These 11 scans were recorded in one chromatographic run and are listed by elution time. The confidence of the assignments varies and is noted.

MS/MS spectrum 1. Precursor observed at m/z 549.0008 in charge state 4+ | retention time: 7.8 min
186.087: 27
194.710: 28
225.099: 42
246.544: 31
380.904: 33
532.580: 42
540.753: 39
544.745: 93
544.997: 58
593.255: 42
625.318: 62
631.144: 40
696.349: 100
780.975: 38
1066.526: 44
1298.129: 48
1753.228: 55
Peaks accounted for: 625.318 [y5]; 696.349 [y6 +A]; 1066.526 [y10]; 225.099 [b2 +HS]; 544.745 [p-NH3^4]; 186.087 [GQ internal]; 544.997 [p-NH3^4 isotope]
Putative peptide: HSGSGHGHGQGQGQGQAGHQQR
Conf.: low

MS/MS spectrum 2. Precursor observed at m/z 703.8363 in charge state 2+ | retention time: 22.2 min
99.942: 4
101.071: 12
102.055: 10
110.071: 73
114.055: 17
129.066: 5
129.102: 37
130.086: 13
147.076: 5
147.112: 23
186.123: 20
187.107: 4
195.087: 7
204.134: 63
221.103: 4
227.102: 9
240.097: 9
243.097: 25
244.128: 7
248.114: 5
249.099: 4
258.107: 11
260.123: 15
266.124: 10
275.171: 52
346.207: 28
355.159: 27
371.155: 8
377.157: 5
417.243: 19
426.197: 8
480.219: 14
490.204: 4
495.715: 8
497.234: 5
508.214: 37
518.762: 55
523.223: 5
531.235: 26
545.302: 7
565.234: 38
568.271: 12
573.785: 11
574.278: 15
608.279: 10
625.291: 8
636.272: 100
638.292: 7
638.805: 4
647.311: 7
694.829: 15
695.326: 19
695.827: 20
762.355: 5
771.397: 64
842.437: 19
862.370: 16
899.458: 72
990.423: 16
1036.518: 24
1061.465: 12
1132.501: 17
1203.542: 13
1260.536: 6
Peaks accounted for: 147.112 [y1 +K]; 204.134 [y2 +G]; 275.171 [y3 +A]; 346.207 [y4 +A]; 417.243 [y5 +A]; 545.302 [y6 +Q]; 771.397 [y8 +PE]; 842.437 [y9 +A]; 899.458 [y10 +G]; 1036.518 [y11 +H]; 518.762 [y11^2]; 647.311 [y13^2 +EQ]; 114.055 [b1 +(+42.01)-A]; 243.097 [b2 +E]; 371.155 [b3 +Q]; 508.214 [b4 +H]; 565.234 [b5 +G]; 636.272 [b6 +A]; 862.370 [b8 +PE]; 990.423 [b9 +Q]; 495.715 [b9^2]; 1061.465 [b10 +A]; 531.235 [b10^2]; 1132.501 [b11 +A]; 1203.542 [b12 +A]; 129.102 [y1-H2O]; 130.086 [y1-NH3]; 186.123 [y2-H2O]; 187.107 [y2-NH3]; 573.785 [y12-H2O^2]; 574.278 [y12-NH3^2]; 638.805 [y13-NH3^2]; 490.204 [b4-H2O]; 480.219 [a4]; 608.279 [a6]; 694.829 [p-H2O^2]; 695.326 [p-NH3^2]; 129.066 [GA internal]; 195.087 [HG internal]; 227.102 [PE internal]; 240.097 [EQ-H2O internal]; 258.107 [EQ internal]; 266.124 [QH internal]; 355.159 [PEQ internal]; 426.197 [APEQ internal]; 497.234 [PEQAA internal]; 568.271 [PEQAAA internal]; 101.071 [immonium Q]; 102.055 [immonium E]; 110.071 [immonium H]; 695.827 [p-NH3^2 isotope]
Putative peptide: (+42.01)-AEQHGAPEQAAAGK
Conf.: very high

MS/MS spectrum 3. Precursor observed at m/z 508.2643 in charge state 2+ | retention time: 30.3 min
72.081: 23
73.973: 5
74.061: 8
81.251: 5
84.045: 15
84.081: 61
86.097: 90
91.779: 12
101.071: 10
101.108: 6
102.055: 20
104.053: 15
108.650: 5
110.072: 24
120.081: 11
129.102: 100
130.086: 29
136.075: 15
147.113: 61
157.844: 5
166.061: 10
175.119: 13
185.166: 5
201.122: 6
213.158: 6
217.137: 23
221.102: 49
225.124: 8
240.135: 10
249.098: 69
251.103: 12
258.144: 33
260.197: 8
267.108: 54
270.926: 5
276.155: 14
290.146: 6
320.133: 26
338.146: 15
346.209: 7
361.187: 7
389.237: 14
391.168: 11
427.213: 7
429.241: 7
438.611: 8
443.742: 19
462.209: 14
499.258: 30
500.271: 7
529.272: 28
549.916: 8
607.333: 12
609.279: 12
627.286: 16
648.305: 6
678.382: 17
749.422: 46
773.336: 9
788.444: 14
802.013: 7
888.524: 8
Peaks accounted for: 147.113 [y1 +K]; 276.155 [y2 +E]; 389.237 [y3 +I]; 678.382 [y6 +AAF]; 749.422 [y7 +A]; 443.742 [y8^2 +H]; 267.108 [b2 +EH]; 338.146 [b3 +A]; 627.286 [b6 +AAF]; 129.102 [y1-H2O]; 130.086 [y1-NH3]; 258.144 [y2-H2O]; 249.098 [b2-H2O]; 320.133 [b3-H2O]; 391.168 [b4-H2O]; 462.209 [b5-H2O]; 609.279 [b6-H2O]; 102.055 [a1]; 499.258 [p-H2O^2]; 361.187 [AAAF internal]; 84.045 [immonium E-H2O]; 84.081 [immonium K-NH3]; 86.097 [immonium L/I]; 101.108 [immonium K]; 110.072 [immonium H]; 120.081 [immonium F]
Putative peptide: EHAAAFIEK
Conf.: very high

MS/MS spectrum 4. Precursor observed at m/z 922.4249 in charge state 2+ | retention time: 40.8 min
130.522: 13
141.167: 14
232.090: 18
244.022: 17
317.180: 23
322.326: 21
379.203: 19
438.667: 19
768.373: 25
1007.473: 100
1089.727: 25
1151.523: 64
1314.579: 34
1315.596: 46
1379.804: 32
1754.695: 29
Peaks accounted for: 1007.473 [y10]; 1151.523 [y12 +GS]; 1314.579 [y13 +Y]; 232.090 [b3 +SSG]
Putative peptide: SSGLGQYGSPSGQTSSSTR
Conf.: low

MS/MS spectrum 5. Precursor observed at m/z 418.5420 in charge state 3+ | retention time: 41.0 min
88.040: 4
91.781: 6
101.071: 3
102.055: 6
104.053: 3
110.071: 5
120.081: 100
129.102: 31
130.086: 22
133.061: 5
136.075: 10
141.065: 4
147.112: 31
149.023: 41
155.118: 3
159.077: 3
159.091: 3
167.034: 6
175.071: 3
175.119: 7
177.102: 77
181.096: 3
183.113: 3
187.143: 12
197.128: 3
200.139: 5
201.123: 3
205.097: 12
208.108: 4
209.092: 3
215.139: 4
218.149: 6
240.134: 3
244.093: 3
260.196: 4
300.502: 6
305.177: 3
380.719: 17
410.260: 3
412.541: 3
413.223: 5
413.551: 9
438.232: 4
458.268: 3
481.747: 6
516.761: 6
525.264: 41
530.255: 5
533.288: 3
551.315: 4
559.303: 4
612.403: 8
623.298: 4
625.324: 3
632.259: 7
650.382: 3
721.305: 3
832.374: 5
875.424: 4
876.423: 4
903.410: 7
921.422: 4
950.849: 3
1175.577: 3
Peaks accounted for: 147.112 [y1 +K]; 218.149 [y2 +A]; 533.288 [y5 +DLS]; 380.719 [y7^2 +AR]; 438.232 [y8^2 +D]; 481.747 [y9^2 +S]; 525.264 [y10^2 +S]; 205.097 [b2 +GF]; 129.102 [y1-H2O]; 130.086 [y1-NH3]; 200.139 [y2-H2O]; 201.123 [y2-NH3]; 177.102 [a2]; 412.541 [p-H2O^3]; 141.065 [SA-H2O internal]; 159.077 [SA internal]; 175.071 [SS internal]; 88.040 [immonium D]; 120.081 [immonium F]
Putative peptide: GFSSDARDLSAK
Conf.: very high

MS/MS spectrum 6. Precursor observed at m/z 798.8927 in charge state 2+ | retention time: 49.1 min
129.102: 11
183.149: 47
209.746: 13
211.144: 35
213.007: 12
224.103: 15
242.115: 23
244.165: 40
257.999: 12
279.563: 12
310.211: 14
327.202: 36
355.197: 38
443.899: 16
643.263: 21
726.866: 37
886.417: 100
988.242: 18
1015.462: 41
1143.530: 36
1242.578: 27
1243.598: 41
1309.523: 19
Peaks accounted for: 244.165 [y2 +PK]; 886.417 [y8]; 1015.462 [y9 +E]; 1143.530 [y10 +Q]; 1242.578 [y11 +V]; 726.866 [y13^2 +PI]; 242.115 [b3 +GSP]; 355.197 [b4 +I]; 129.102 [y1-H2O]; 224.103 [b3-H2O]; 327.202 [a4]; 183.149 [PI-CO internal]; 211.144 [PI internal]; 310.211 [PIV internal]; 643.263 [PEEASE internal]
Putative peptide: GSPIVQEPEEASEPK
Conf.: very high

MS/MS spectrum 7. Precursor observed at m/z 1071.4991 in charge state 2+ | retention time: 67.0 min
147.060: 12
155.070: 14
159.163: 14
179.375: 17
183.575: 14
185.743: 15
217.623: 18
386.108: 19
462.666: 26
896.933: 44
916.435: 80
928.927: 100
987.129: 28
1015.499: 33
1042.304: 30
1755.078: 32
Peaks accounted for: 916.435 [y9]; 1015.499 [y10 +V]; 928.927 [y17^2]; 896.933 [y17-CH4SO^2]
Putative peptide: DVAPPM(+15.99)EEEIVPGNDTTSPK
Conf.: low

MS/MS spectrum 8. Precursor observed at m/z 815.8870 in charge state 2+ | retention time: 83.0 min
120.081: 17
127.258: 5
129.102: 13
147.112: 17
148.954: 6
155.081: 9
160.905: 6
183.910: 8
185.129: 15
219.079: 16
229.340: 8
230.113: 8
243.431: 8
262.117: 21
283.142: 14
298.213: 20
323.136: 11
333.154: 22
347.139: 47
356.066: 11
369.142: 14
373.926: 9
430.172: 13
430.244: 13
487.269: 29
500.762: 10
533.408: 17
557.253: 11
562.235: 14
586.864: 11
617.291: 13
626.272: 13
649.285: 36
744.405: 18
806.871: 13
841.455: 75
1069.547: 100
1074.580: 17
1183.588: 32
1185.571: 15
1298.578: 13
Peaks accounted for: 147.112 [y1 +K]; 430.244 [y3 +PW]; 487.269 [y4 +G]; 744.405 [y7 +GSL]; 841.455 [y8 +P]; 1069.547 [y10 +PM]; 1183.588 [y11 +N]; 219.079 [b2 +M(+15.99)A]; 347.139 [b3 +Q]; 562.235 [b5 +TN]; 1298.578 [b13]; 129.102 [y1-H2O]; 155.081 [b2-CH4SO]; 283.142 [b3-CH4SO]; 430.172 [b4-H2O]; 806.871 [p-H2O^2]; 230.113 [QT internal]
Putative peptide: M(+15.99)AQTNPMPGSLGPWK
Conf.: very high

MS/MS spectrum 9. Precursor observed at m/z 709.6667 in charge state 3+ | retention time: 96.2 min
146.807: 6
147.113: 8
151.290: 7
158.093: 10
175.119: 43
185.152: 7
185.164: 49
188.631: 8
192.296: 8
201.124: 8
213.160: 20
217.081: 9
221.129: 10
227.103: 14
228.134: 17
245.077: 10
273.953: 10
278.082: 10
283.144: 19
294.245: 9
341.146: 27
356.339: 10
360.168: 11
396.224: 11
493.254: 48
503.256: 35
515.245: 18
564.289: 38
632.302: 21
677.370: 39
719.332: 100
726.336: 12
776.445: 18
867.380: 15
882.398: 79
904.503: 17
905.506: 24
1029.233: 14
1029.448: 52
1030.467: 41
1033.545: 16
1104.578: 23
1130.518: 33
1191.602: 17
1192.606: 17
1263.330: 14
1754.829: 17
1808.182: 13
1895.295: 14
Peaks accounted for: 175.119 [y1 +R]; 503.256 [y4 +NVD]; 632.302 [y5 +E]; 719.332 [y6 +S]; 360.168 [y6^2]; 882.398 [y7 +Y]; 1029.448 [y8 +F]; 515.245 [y8^2]; 1130.518 [y9 +T]; 213.160 [b2 +LV]; 158.093 [y1-NH3]; 867.380 [b8-NH3]; 185.164 [a2]; 217.081 [ES internal]; 227.103 [PE internal]; 245.077 [DE internal]; 341.146 [PEN internal]
Putative peptide: LVDESPENLTFYSENVDR
Conf.: high
Probable co-eluting peptide: GAVSAEQVIAGFNR [z=2] - 228.134 [b3]; 493.254 [y4]; 564.289 [y5]; 677.370 [y6]; 776.445 [y7]; 904.503 [y8]; 1033.545 [y9]; 1104.578 [y10]

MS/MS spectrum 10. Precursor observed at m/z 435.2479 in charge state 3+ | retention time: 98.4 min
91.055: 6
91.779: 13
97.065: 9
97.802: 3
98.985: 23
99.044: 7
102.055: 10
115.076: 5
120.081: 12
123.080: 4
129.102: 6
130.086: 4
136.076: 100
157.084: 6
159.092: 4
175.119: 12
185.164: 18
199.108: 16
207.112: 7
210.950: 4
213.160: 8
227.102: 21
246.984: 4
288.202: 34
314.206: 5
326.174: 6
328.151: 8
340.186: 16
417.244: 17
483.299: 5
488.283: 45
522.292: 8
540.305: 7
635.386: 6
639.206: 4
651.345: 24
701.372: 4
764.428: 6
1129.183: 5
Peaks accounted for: 175.119 [y1 +R]; 288.202 [y2 +L]; 417.244 [y3 +E]; 488.283 [y4 +A]; 651.345 [y5 +Y]; 326.174 [y5^2]; 764.428 [y6 +L]; 213.160 [b2 +VL]; 314.206 [b3 +T]; 540.305 [b5 +PE]; 522.292 [b5-H2O]; 185.164 [a2]; 199.108 [TP internal]; 227.102 [PE internal]; 328.151 [TPE internal]; 340.186 [PEL internal]; 102.055 [immonium E]; 136.076 [immonium Y]
Putative peptide: VLTPELYAELR
Conf.: very high

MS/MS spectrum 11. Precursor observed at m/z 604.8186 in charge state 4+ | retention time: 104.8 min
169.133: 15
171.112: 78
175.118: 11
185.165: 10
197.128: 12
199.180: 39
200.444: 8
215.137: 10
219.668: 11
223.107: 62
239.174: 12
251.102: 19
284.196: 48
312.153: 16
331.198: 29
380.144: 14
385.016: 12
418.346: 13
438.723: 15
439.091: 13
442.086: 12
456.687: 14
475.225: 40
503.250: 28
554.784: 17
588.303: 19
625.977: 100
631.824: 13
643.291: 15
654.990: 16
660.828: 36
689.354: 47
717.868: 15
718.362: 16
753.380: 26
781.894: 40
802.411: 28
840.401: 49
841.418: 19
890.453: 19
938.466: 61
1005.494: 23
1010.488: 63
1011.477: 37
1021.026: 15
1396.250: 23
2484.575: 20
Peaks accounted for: 331.198 [y3 +SPK]; 503.250 [y5 +GD]; 753.380 [y7 +HL]; 840.401 [y14^2]; 938.466 [y16^2 +PV]; 625.977 [y16^3]; 654.990 [y17^3 +S]; 1010.488 [y18^2 +G]; 171.112 [b2 +VA]; 284.196 [b3 +L]; 312.153 [PVD internal]; 689.354 [PVDLTY internal]
Putative peptide: VALIGSPVDLTYRYDHLGDSPK
Conf.: high

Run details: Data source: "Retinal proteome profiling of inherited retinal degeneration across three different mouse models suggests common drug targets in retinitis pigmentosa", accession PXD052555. Sample source (organism): Mus musculus. Retinal proteomes of inherited retinal degeneration mouse models were compared with age- and sex-matched wild-type mice to find shared disease pathways and possible drug targets in retinitis pigmentosa. This set holds the rd10 cohort reared in darkness to postnatal day 28, then moved to cyclic light and sampled at postnatal day 38, with 6 rd10 and 6 wild-type retinas analysed by data-dependent acquisition. Conditions of this sample: material: retina; genotype: Pde6b rd10 homozygous; health: retinitis pigmentosa model; time: postnatal day 38; setting: dark rearing to postnatal day 28, then cyclic light rearing for 9 days; sex: male. Protease used: trypsin. Mass spectrometer: Q Exactive. Fragmentation method: HCD.